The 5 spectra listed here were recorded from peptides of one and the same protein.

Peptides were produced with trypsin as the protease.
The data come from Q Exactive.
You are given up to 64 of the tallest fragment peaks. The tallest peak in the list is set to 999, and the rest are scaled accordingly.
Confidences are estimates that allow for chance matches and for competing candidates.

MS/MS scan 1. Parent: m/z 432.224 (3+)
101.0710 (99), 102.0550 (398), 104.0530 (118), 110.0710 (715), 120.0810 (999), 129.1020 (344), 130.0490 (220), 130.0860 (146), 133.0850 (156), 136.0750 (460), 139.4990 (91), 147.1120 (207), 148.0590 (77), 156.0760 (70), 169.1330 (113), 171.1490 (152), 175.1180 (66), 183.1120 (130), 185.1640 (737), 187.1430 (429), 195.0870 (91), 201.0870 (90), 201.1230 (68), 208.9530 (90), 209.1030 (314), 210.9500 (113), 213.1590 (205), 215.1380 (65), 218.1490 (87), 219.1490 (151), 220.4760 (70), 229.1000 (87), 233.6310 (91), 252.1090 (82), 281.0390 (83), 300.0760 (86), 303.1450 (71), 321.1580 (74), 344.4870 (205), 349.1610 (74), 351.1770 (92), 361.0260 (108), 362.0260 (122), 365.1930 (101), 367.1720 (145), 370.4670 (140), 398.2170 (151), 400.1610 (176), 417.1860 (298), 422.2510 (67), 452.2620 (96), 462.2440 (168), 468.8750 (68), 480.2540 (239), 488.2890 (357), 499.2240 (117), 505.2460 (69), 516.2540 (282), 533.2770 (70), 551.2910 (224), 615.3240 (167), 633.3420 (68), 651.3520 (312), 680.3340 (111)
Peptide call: AHGTIAEVVNHF
Assignment confidence: 99%
Peak identities: 303.1450: y2 | 417.1860: y3 | 516.2540: y4 | 615.3240: y5 | 209.1030: b2 | 367.1720: b4 | 480.2540: b5 | 551.2910: b6 | 680.3340: b7 | 400.1610: y3-NH3 | 499.2240: y4-NH3 | 349.1610: b4-H2O | 462.2440: b5-H2O | 533.2770: b6-H2O | 452.2620: a5 | 351.1770: int VNH | 102.0550: imm. E | 110.0710: imm. H | 120.0810: imm. F

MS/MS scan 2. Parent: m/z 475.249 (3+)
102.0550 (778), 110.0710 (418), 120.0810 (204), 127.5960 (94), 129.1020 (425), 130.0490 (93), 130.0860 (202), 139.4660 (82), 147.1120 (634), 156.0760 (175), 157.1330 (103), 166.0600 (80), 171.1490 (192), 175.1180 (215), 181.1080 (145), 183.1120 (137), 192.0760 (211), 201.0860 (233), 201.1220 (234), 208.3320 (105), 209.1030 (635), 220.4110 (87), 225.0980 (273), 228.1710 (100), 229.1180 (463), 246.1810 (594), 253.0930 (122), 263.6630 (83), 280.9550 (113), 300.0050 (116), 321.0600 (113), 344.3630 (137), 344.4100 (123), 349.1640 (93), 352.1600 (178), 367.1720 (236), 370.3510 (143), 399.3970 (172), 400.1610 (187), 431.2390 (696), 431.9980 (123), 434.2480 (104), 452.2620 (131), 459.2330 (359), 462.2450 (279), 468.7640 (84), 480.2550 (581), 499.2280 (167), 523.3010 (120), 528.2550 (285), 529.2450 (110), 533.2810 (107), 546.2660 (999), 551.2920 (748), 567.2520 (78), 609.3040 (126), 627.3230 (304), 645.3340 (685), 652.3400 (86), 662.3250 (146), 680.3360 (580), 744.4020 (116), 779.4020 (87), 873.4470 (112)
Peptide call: AHGTIAEVVN(deam)HFK
Assignment confidence: 99%
Peak identities: 147.1120: y1 | 431.2390: y3 | 546.2660: y4 | 645.3340: y5 | 744.4020: y6 | 873.4470: y7 | 209.1030: b2 | 367.1720: b4 | 480.2550: b5 | 551.2920: b6 | 680.3360: b7 | 779.4020: b8 | 129.1020: y1-H2O | 130.0860: y1-NH3 | 528.2550: y4-H2O | 349.1640: b4-H2O | 462.2450: b5-H2O | 533.2810: b6-H2O | 662.3250: b7-H2O | 181.1080: a2 | 452.2620: a5 | 523.3010: a6 | 652.3400: a7 | 201.0860: int AE | 201.1220: int EV-CO | 225.0980: int N(deam)H-CO | 229.1180: int EV | 253.0930: int N(deam)H | 352.1600: int VN(deam)H | 400.1610: int N(deam)HF | 499.2280: int VN(deam)HF | 102.0550: imm. E | 110.0710: imm. H | 120.0810: imm. F

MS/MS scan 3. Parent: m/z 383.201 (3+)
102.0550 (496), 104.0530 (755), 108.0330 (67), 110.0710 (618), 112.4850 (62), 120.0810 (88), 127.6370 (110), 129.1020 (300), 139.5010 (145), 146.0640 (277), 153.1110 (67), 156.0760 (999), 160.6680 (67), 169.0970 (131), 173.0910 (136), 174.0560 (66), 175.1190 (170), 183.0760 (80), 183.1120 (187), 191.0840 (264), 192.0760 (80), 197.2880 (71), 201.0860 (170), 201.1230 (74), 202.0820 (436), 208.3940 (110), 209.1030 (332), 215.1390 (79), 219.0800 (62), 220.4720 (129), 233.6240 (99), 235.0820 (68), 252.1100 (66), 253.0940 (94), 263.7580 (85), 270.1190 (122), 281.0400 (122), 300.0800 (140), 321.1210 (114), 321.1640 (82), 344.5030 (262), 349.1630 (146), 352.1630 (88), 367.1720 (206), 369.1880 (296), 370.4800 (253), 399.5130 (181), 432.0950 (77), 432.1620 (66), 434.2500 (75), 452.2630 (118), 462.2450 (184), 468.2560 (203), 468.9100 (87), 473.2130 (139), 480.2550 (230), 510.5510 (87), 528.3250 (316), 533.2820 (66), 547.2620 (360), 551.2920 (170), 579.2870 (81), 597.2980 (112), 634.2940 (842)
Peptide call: AHGTIAEVVNH
Assignment confidence: 99%
Peak identities: 156.0760: y1 | 270.1190: y2 | 369.1880: y3 | 468.2560: y4 | 597.2980: y5 | 209.1030: b2 | 367.1720: b4 | 480.2550: b5 | 551.2920: b6 | 252.1100: y2-H2O | 253.0940: y2-NH3 | 352.1630: y3-NH3 | 579.2870: y5-H2O | 349.1630: b4-H2O | 462.2450: b5-H2O | 533.2820: b6-H2O | 452.2630: a5 | 102.0550: imm. E | 110.0710: imm. H

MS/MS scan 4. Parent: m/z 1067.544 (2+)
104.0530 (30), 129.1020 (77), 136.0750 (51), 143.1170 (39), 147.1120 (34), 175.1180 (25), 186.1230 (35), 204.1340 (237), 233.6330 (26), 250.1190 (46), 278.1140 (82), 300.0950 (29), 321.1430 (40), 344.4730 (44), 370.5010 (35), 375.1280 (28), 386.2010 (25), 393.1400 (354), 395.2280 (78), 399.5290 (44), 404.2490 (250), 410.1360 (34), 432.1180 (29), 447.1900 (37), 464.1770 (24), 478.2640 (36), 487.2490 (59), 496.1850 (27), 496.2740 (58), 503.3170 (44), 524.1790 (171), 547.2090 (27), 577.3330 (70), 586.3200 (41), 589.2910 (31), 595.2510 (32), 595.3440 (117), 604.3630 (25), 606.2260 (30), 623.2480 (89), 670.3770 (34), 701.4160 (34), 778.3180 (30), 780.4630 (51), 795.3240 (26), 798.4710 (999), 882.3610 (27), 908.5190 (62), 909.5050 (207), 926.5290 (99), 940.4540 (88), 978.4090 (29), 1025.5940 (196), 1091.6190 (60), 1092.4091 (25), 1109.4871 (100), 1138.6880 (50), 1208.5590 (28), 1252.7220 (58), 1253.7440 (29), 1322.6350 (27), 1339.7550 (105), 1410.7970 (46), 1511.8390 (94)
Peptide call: NYDMVTASNIVQPPTVTVGK
Assignment confidence: 99%
Peak identities: 147.1120: y1 | 204.1340: y2 | 404.2490: y4 | 503.3170: y5 | 604.3630: y6 | 701.4160: y7 | 798.4710: y8 | 926.5290: y9 | 1025.5940: y10 | 1138.6880: y11 | 1252.7220: y12 | 1339.7550: y13 | 670.3770: y13 2+ | 1410.7970: y14 | 1511.8390: y15 | 278.1140: b2 | 393.1400: b3 | 524.1790: b4 | 623.2480: b5 | 795.3240: b7 | 882.3610: b8 | 1109.4871: b10 | 1208.5590: b11 | 129.1020: y1-H2O | 186.1230: y2-H2O | 780.4630: y8-H2O | 908.5190: y9-H2O | 909.5050: y9-NH3 | 375.1280: b3-H2O | 606.2260: b5-NH3 | 250.1190: a2 | 496.1850: a4 | 595.2510: a5 | 386.2010: int ASNI | 395.2280: int PPTV | 410.1360: int YDM | 447.1900: int DMVT | 496.2740: int PPTVT | 595.3440: int PPTVTV | 104.0530: imm. M | 136.0750: imm. Y

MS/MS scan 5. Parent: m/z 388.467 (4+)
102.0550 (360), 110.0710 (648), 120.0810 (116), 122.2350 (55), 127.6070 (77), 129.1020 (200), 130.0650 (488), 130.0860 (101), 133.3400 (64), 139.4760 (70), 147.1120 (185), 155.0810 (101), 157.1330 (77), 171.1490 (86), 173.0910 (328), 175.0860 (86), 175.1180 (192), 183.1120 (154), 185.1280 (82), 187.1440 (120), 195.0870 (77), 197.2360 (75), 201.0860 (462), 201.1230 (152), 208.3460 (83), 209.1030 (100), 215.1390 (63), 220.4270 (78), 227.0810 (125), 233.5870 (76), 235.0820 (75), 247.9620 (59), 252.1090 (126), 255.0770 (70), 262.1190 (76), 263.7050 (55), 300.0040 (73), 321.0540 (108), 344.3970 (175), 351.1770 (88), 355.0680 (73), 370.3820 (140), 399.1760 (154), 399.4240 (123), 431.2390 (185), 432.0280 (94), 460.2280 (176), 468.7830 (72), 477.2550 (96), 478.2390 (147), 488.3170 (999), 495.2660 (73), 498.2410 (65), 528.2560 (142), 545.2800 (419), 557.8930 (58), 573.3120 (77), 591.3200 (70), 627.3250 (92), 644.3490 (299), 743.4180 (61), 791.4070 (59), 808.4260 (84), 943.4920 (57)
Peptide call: KAHGTIAEVVNHFK
Assignment confidence: 99%
Peak identities: 147.1120: y1 | 431.2390: y3 | 545.2800: y4 | 644.3490: y5 | 743.4180: y6 | 943.4920: y8 | 495.2660: b5 | 808.4260: b8 | 129.1020: y1-H2O | 130.0860: y1-NH3 | 528.2560: y4-NH3 | 627.3250: y5-NH3 | 183.1120: b2-NH3 | 477.2550: b5-H2O | 478.2390: b5-NH3 | 591.3200: b6-NH3 | 791.4070: b8-NH3 | 351.1770: int VNH | 399.1760: int NHF | 498.2410: int VNHF | 102.0550: imm. E | 110.0710: imm. H | 120.0810: imm. F

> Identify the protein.
1-acyl-sn-glycerol-3-phosphate acyltransferase (plsC, P26647, Escherichia coli).

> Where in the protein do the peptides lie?
NYDMVTASNIVQPPTVTVGK (76-95), KAHGTIAEVVNHFK (123-136), AHGTIAEVVNH (124-134), AHGTIAEVVNHF (124-135), AHGTIAEVVNHFK (124-136).

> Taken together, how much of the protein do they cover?
The sequence coverage is 34 of 245 residues, equal to 14%.